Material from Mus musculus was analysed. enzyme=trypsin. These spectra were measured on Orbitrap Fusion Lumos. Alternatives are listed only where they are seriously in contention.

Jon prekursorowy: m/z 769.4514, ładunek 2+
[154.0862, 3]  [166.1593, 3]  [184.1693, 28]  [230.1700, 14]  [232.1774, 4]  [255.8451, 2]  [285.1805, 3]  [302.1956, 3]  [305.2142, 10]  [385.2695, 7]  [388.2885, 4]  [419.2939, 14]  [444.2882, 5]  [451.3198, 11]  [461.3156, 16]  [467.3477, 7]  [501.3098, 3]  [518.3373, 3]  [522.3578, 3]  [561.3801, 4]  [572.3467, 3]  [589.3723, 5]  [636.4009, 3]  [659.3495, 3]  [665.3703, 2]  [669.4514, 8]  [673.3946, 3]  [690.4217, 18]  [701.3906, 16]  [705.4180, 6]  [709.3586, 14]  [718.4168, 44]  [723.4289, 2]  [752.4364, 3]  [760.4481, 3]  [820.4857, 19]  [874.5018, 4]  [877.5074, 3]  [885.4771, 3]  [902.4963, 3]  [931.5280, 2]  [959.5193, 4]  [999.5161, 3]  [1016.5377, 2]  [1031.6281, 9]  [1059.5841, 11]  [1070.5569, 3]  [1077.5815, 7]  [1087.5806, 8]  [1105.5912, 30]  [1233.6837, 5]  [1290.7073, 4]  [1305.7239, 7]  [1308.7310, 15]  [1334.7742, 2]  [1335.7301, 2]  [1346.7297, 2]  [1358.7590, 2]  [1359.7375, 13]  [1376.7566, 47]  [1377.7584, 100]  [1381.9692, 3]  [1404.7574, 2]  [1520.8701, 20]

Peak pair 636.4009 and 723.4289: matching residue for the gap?
The gap equals 87.0280 and corresponds to serine (S), which has a residue mass of 87.0320.

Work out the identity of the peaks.
305.2142 intact tag, 451.3198 y1+, 461.3156 b1+, 501.3098 b2-NH3+, 518.3373 b2+, 522.3578 y2+, 561.3801 a3+, 572.3467 b3-NH3+, 589.3723 b3+, 636.4009 y4+, 690.4217 a4+, 701.3906 b4-NH3+, 705.4180 y5-H2O+, 718.4168 b4+, 723.4289 y5+, 760.4481 precursor-H2O++, 820.4857 y6+, 874.5018 a6+, 885.4771 b6-NH3+, 902.4963 b6+, 931.5280 y7-H2O+, 959.5193 b7+, 999.5161 b8-NH3+, 1016.5377 b8+, 1059.5841 y9-H2O+, 1070.5569 b9-NH3+, 1077.5815 y9+, 1087.5806 b9+

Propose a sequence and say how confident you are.
(tmtpro)-RGAEPSGGAK(tmtpro) [confident]

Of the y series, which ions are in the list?
y1, y2, y4, y5, y6 and y9.